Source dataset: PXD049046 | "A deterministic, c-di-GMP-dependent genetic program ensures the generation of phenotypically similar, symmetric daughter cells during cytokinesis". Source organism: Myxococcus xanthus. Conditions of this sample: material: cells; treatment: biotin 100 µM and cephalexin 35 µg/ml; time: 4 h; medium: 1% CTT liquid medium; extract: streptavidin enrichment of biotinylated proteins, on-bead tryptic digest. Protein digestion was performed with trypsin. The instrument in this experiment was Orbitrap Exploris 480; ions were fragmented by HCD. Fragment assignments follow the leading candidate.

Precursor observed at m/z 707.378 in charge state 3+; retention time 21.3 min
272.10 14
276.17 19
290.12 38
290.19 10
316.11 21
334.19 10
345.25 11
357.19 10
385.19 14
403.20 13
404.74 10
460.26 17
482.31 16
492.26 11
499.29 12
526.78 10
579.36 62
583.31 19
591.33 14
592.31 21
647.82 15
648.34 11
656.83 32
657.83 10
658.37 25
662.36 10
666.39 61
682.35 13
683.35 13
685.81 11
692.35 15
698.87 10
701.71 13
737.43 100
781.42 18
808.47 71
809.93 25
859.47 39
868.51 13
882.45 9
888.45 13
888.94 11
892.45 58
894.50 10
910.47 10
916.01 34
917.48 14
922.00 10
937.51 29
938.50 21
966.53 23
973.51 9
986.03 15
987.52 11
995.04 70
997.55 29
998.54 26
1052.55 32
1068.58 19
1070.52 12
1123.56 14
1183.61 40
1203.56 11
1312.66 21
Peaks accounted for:
345.25	y3 +VVK
482.31	y4 +H
579.36	y5 +P
290.19	y5^2+
666.39	y6 +S
737.43	y7 +A
808.47	y8 +A
404.74	y8^2+
937.51	y9 +E
1052.55	y10 +D
526.78	y10^2+
1123.56	y11 +A
683.35	y13^2+ +LE
809.93	y15^2+ +RP
859.47	y16^2+ +V
916.01	y17^2+ +L
966.53	y18^2+ +T
995.04	y19^2+ +G
290.12	b3 +MGT
403.20	b4 +L
658.37	b6 +VR
868.51	b8 +PL
997.55	b9 +E
1068.58	b10 +A
1183.61	b11 +D
592.31	b11^2+
1312.66	b12 +E
656.83	b12^2+
692.35	b13^2+ +A
888.45	b17^2+
987.52	b19^2+ +VV
460.26	y9-H2O^2+
986.03	y19-H2O^2+
272.10	b3-H2O
385.19	b4-H2O
583.31	b11-H2O^2+
647.82	b12-H2O^2+
701.71	p-NH3^3+
316.11	internal EAD
334.19	internal PHV
Candidates:
* MGTLVRPLEADEAASPHVVK: 99%
Modifications: none | Formula: C92H154N26O29S | Explained intensity: 75% | Backbone bonds with an ion: 18 of 19 | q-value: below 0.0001 | Observed mass: 2119.112 Da | Residues whose order the peaks leave open: none